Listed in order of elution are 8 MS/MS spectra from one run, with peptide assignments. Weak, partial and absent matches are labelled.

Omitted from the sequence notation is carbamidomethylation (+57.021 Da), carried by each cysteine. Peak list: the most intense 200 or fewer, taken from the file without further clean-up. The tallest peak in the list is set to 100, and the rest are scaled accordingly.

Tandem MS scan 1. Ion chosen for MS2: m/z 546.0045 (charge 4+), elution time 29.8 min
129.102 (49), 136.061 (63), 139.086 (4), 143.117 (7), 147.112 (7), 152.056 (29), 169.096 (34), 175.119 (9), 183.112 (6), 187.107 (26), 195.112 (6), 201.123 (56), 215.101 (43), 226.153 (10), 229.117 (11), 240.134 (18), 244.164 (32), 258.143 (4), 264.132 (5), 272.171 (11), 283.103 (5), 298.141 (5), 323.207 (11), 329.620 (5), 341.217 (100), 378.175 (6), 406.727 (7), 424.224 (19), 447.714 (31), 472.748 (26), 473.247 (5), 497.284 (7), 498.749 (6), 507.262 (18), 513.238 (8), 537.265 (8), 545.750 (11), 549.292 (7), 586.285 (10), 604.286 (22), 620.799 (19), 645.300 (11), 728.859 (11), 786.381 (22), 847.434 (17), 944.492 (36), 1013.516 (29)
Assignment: VDLGQNGEEKS[Phospho]PPNASHPPK
Conf.: fairly confident
Matched intensity: 60%
Bond coverage: 6 of 19
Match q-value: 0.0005
Species: Homo sapiens
What each peak is:
m/z 129.102: y1-H2O
m/z 147.112: y1
m/z 187.107: a2
m/z 195.112: int PP
m/z 201.123: int DL-CO
m/z 215.101: b2
m/z 226.153: y2-H2O
m/z 229.117: int DL
m/z 240.134: int EK-H2O
m/z 244.164: y2
m/z 258.143: int EK
m/z 323.207: y3-H2O
m/z 341.217: y3
m/z 424.224: y8^2
m/z 472.748: y9^2
m/z 473.247: y9^2+i
m/z 507.262: y10-H3PO4^2
m/z 728.859: y14-H3PO4^2
m/z 847.434: y8
m/z 944.492: y9
m/z 1013.516: y10-H3PO4

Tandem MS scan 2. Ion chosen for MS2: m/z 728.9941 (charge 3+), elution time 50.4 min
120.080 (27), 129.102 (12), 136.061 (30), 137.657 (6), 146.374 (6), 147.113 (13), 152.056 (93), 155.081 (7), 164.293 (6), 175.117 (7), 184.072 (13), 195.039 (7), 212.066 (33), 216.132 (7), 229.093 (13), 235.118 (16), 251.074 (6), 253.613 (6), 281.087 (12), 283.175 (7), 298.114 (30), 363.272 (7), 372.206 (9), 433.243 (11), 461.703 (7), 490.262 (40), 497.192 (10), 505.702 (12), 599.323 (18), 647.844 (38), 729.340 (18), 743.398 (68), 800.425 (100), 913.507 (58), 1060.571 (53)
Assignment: NNS[Phospho]SSSFSPHFLGPGVGGAASK
Conf.: doubtful
Lower-ranked matches: NNSSSSFS[Phospho]PHFLGPGVGGAASK (doubtful); NNSSSS[Phospho]FSPHFLGPGVGGAASK (doubtful); NNSSS[Phospho]SFSPHFLGPGVGGAASK (doubtful)
Positional isomers that this scan does not fully resolve.
Species: Homo sapiens
What each peak is for the leading candidate:
m/z 120.080: immonium F
m/z 129.102: y1-H2O
m/z 147.113: y1
m/z 155.081: int GP
m/z 212.066: b2-NH3
m/z 216.132: y2-H2O
m/z 229.093: b2
m/z 235.118: int PH
m/z 298.114: b3-H3PO4
m/z 372.206: y9^2
m/z 433.243: y5
m/z 490.262: y6
m/z 599.323: y13^2
m/z 647.844: y14^2
m/z 743.398: y9
m/z 800.425: y10
m/z 913.507: y11
m/z 1060.571: y12

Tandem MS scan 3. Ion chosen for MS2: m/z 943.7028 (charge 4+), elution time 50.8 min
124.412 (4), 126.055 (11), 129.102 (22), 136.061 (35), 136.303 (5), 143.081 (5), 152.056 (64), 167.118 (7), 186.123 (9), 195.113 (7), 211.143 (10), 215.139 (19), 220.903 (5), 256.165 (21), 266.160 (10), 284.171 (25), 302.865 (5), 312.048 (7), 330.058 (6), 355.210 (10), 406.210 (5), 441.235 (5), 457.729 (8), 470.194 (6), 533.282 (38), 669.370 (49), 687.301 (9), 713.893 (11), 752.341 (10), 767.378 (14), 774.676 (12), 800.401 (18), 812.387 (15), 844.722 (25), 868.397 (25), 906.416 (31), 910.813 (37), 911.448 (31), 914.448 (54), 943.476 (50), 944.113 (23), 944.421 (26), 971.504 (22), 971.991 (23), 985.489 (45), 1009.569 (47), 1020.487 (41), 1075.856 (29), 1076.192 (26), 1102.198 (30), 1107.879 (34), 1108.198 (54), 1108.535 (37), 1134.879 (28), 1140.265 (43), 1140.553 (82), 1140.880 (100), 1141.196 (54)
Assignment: AAIPPPVYEEQDRPRS[Phospho]PTGPSNSFLANMGGTVAHK
Conf.: leaning
Lower-ranked matches: AAIPPPVY[Phospho]EEQDRPRSPTGPSNSFLANMGGTVAHK (doubtful); AAIPPPVYEEQDRPRSPT[Phospho]GPSNSFLANMGGTVAHK (doubtful)
Positional isomers that this scan does not fully resolve.
Species: Homo sapiens
What each peak is for the leading candidate:
m/z 129.102: y1-H2O
m/z 143.081: b2
m/z 256.165: b3
m/z 266.160: y2-H2O
m/z 284.171: y2
m/z 355.210: y3
m/z 457.729: y9^2
m/z 669.370: y7
m/z 767.378: y15^2
m/z 800.401: y8
m/z 914.448: y9
m/z 985.489: y10
m/z 1108.198: y30^3
m/z 1108.535: y30^3+i
m/z 1140.553: y31^3
m/z 1140.880: y31^3+i

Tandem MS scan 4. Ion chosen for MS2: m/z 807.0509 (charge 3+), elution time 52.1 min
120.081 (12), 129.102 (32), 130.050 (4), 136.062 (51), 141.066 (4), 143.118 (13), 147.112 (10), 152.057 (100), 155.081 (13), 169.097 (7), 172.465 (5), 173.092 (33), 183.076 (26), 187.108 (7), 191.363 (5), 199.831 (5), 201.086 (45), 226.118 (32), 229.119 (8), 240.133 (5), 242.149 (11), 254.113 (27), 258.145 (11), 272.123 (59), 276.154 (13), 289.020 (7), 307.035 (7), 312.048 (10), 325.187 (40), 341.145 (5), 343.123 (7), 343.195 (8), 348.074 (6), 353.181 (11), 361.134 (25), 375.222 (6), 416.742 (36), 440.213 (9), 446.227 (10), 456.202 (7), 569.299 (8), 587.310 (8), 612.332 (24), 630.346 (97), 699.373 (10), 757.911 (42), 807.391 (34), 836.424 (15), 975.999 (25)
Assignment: EAAVSASDILQESAIHS[Phospho]PGTVEK
Conf.: fairly confident
Matched intensity: 49%
Bond coverage: 6 of 22
Species: Homo sapiens
What each peak is:
m/z 129.102: y1-H2O
m/z 147.112: y1
m/z 155.081: int PG
m/z 169.097: int VS-H2O
m/z 173.092: a2
m/z 183.076: b2-H2O
m/z 187.108: int VS
m/z 201.086: b2
m/z 229.119: int DI
m/z 242.149: int LQ
m/z 254.113: b3-H2O
m/z 258.145: y2-H2O
m/z 272.123: b3
m/z 276.154: y2
m/z 353.181: b4-H2O
m/z 361.134: int SASD
m/z 375.222: y3
m/z 440.213: b5-H2O
m/z 612.332: y6-H2O
m/z 630.346: y6
m/z 836.424: y8-H3PO4

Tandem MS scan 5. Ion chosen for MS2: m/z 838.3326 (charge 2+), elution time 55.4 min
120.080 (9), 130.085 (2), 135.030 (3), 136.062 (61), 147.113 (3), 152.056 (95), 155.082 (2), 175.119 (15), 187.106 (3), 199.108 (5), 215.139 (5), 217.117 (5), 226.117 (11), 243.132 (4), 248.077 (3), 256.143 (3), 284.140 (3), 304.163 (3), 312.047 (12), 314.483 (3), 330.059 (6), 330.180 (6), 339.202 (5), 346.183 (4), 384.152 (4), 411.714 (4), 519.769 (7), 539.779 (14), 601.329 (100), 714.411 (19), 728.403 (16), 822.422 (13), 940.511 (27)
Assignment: AT[Phospho]GDGSS[Phospho]PELPSLER
Conf.: tentative
Lower-ranked matches: ATGDGS[Phospho]S[Phospho]PELPSLER (doubtful); AT[Phospho]GDGS[Phospho]SPELPSLER (doubtful)
Positional isomers that this scan does not fully resolve.
Species: Homo sapiens
What each peak is for the leading candidate:
m/z 155.082: b2-H3PO4
m/z 175.119: y1
m/z 304.163: y2
m/z 384.152: b5-H3PO4
m/z 601.329: y5
m/z 714.411: y6
m/z 940.511: y8

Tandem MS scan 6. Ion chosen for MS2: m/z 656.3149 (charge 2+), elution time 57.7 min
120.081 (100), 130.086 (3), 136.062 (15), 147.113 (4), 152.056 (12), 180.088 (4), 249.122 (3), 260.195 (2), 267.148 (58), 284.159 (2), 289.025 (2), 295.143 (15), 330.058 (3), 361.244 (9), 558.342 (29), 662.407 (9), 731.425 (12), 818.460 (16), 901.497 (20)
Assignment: FFTSS[Phospho]TSLTLK
Conf.: leaning
Lower-ranked matches: FFTS[Phospho]STSLTLK (doubtful)
Positional isomers that this scan does not fully resolve.
Species: Homo sapiens
What each peak is for the leading candidate:
m/z 120.081: immonium F
m/z 130.086: y1-NH3
m/z 147.113: y1
m/z 249.122: int FT
m/z 260.195: y2
m/z 267.148: a2
m/z 295.143: b2
m/z 361.244: y3
m/z 662.407: y6
m/z 731.425: y7-H3PO4
m/z 818.460: y8-H3PO4

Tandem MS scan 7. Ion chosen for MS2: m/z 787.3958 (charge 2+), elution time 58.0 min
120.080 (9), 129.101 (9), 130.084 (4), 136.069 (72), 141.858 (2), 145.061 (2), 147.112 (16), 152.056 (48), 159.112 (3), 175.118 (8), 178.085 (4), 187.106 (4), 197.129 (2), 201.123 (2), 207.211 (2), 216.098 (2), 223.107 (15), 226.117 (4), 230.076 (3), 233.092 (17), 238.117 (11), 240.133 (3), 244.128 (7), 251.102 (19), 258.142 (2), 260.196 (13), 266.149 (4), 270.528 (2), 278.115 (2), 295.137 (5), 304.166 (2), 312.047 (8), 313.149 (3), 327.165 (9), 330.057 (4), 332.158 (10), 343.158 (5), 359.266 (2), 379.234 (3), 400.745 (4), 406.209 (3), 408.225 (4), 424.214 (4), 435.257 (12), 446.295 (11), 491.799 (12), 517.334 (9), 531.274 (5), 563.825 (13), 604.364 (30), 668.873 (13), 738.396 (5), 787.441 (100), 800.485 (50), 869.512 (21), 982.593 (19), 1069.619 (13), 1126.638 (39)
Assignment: YSVGSLS[Phospho]PVSASVLK
Conf.: confident
Matched intensity: 52%
Bond coverage: 8 of 14
Species: Homo sapiens
What each peak is:
m/z 129.101: y1-H2O
m/z 130.084: y1-NH3
m/z 145.061: int GS
m/z 147.112: y1
m/z 159.112: int SV-CO
m/z 187.106: int SV
m/z 197.129: int PV
m/z 201.123: int SL
m/z 223.107: a2
m/z 226.117: int SVG-H2O
m/z 233.092: b2-H2O
m/z 240.133: int GSL-H2O
m/z 244.128: int SVG
m/z 251.102: b2
m/z 258.142: int GSL
m/z 260.196: y2
m/z 332.158: b3-H2O
m/z 359.266: y3
m/z 400.745: y8^2
m/z 435.257: y9-H3PO4^2
m/z 446.295: y4
m/z 491.799: y10-H3PO4^2
m/z 517.334: y5
m/z 563.825: y12-H3PO4^2
m/z 604.364: y6
m/z 800.485: y8
m/z 869.512: y9-H3PO4
m/z 982.593: y10-H3PO4
m/z 1069.619: y11-H3PO4
m/z 1126.638: y12-H3PO4

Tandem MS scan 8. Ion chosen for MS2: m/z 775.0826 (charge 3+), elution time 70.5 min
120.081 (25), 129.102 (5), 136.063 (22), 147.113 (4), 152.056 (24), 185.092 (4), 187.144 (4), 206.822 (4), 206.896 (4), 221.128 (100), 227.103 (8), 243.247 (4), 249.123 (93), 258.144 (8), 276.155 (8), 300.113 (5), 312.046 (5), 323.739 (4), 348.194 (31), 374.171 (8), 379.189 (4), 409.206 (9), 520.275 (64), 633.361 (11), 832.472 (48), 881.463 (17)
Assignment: TFVLTPELS[Phospho]PGKLQVLPFEK
Conf.: fairly confident
Matched intensity: 82%
Bond coverage: 7 of 19
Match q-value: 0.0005
Species: Homo sapiens
What each peak is:
m/z 120.081: immonium F
m/z 129.102: y1-H2O
m/z 147.113: y1
m/z 221.128: a2
m/z 227.103: int PE
m/z 249.123: b2
m/z 258.144: y2-H2O
m/z 276.155: y2
m/z 348.194: b3
m/z 374.171: int PFE
m/z 520.275: y4
m/z 633.361: y5
m/z 832.472: y15-H3PO4^2
m/z 881.463: y15^2

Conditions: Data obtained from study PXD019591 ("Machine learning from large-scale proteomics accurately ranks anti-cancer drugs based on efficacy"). The sample was sourced from Homo sapiens. Conditions of this sample: material: cancer cell line. Protein digestion was performed with trypsin. The data come from Q Exactive Plus.